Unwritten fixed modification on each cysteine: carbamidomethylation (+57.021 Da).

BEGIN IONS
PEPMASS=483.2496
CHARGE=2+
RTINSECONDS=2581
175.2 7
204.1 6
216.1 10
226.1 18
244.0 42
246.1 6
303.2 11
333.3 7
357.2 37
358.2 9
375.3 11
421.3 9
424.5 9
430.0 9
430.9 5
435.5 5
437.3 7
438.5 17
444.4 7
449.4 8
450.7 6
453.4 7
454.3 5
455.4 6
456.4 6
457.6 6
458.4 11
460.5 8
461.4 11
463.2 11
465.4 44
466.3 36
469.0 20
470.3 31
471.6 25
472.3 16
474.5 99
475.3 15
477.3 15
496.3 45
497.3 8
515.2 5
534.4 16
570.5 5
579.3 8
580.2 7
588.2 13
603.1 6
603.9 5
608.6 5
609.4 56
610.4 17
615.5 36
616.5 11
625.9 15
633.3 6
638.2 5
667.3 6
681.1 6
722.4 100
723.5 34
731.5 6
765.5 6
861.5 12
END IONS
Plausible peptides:
* NELLYEGK (0.99)
PTMs: none
Formula: C43H68N10O15
Calculated mass: 964.4866 Da
Intensity explained: 50%
Backbone bonds with an ion: 5 of 7
Source protein: Phosphoribosylaminoimidazole-succinocarboxamide synthase (purC, P12046)
Position in protein: 6-13
Interpreted peaks:
204.1: y2
333.3: y3
496.3: y4
609.4: y5
722.4: y6
244.0: b2
357.2: b3
470.3: b4
633.3: b5
226.1: b2-H2O
216.1: a2
474.5: precursor-H2O++
358.2: b3 iso1
497.3: y4 iso1
610.4: y5 iso1
723.5: y6 iso1

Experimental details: The biological material was derived from Bacillus subtilis subsp. subtilis str. 168. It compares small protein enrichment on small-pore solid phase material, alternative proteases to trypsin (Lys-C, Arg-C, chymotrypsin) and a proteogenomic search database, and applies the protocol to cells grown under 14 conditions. Recorded for this sample: strain: 168 trp+; material: cells; extract: trypsin digest; method: LTQ Orbitrap Elite, CID. Digestion: trypsin. Frag. method: CID. Fragment tolerance: 0.5 m/z.